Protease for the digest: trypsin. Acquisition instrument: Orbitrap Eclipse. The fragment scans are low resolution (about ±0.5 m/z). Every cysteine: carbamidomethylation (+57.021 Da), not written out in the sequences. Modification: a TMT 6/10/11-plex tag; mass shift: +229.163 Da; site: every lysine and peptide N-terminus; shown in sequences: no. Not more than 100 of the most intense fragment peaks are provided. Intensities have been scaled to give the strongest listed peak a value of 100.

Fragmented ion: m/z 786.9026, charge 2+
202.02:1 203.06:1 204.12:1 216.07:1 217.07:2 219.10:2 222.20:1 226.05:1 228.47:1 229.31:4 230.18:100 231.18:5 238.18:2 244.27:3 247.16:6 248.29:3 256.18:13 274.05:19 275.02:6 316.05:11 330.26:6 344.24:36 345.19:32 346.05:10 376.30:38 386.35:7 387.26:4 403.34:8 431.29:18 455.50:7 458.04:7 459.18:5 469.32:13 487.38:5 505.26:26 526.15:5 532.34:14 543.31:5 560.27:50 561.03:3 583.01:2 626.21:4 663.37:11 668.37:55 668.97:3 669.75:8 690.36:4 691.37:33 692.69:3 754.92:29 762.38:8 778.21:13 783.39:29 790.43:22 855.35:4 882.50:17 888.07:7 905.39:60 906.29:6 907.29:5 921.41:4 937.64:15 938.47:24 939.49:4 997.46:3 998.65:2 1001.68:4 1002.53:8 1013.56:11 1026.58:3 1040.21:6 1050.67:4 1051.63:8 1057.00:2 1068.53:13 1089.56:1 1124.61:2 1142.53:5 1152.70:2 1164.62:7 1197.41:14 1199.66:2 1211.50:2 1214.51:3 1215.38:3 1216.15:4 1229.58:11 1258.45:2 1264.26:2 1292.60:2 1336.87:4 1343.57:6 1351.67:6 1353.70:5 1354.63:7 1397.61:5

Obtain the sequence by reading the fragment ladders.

The precursor is at m/z 786.9026, its charge is 2+, and its neutral mass is 1571.791 Da.

The y series goes from the C-terminus, and its starting value is water plus a proton (19.018):
y1 376.30: +357.28 = K(+229.16)
y2 505.26: +128.96 = E
y3 668.37: +163.11 = Y
y4 783.39: +115.02 = D
y5 882.50: +99.11 = V
y6 1013.56: +131.06 = M
y7 1142.53: +128.97 = E
y8 1229.58: +87.05 = S
From the final y ion to the whole peptide (MH+): 343.22 = N with the terminal +229.16

b ladder from the N-terminus, baseline proton = 1.007:
b1 344.24: +343.23 = N with the terminal +229.16
b2 431.29: +87.05 = S
b3 560.27: +128.98 = E
b4 691.37: +131.10 = M
b5 790.43: +99.06 = V
b6 905.39: +114.96 = D
b7 1068.53: +163.14 = Y
b8 1197.41: +128.88 = E
From the final b ion to the whole peptide (MH+ minus water): 357.38 = K(+229.16)

Sequence matched: NSEMVDYEK (theoretical mass 1571.791 Da).

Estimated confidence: 99%
Peak identities: y1+ +K (376.30); y2+ +E (505.26); y3+ +Y (668.37); y4+ +D (783.39); y5+ +V (882.50); y6+ +M (1013.56); y7+ +E (1142.53); y8+ +S (1229.58); b1+ +N (344.24); b2+ +S (431.29); b3+ +E (560.27); b4+ +M (691.37); b5+ +V (790.43); b6+ +D (905.39); b7+ +Y (1068.53); b8+ +E (1197.41); y2-H2O+ (487.38); y7-H2O+ (1124.61); b3-NH3+ (543.31); a2+ (403.34); a3+ (532.34); a4+ (663.37); a5+ (762.38); p-H2O++ (778.21); b6+ isotope (906.29)